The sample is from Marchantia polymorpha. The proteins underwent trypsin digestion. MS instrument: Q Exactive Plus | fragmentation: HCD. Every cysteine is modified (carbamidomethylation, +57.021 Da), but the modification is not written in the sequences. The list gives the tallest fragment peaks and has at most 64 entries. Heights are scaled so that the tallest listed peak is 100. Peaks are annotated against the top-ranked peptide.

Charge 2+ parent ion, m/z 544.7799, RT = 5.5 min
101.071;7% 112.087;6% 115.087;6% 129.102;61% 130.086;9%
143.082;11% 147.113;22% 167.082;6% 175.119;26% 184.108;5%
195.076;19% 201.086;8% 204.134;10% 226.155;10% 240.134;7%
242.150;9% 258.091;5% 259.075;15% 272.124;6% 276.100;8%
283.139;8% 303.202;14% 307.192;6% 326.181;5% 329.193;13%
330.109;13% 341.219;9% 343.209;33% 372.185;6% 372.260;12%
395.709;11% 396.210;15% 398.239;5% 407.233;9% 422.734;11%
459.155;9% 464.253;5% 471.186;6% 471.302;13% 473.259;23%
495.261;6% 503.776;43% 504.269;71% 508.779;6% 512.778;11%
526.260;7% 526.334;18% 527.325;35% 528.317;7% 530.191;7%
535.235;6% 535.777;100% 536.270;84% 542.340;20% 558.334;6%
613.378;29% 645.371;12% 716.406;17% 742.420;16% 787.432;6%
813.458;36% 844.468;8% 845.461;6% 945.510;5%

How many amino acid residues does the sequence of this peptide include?
It contains 10 residues.

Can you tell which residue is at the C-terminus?
Arginine (R).

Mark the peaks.
101.071 a1
112.087 imm. R-NH3
175.119 y1
201.086 internal AE
226.155 internal KP
258.091 b2-H2O
259.075 b2-NH3
272.124 internal AEA
276.100 b2
283.139 b3-CH4SO
307.192 y6(2+)
326.181 y3-NH3
330.109 b3-NH3
343.209 y3
407.233 y8(2+)
459.155 b4-NH3
471.302 y4
512.778 precursor-CH4SO(2+)
530.191 b5-NH3
535.777 precursor-H2O(2+)
536.270 precursor-NH3(2+)
542.340 y5
613.378 y6
742.420 y7
813.458 y8

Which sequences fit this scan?
QM[Oxidation]AEAAKPAR - 0.99
Probable co-eluting peptide: AATGAASTKPGR [z=2] - b2 143.082, y3 329.193, b5 372.185, y5 558.334, y6 645.371, y7 716.406, y9 844.468, y10 945.510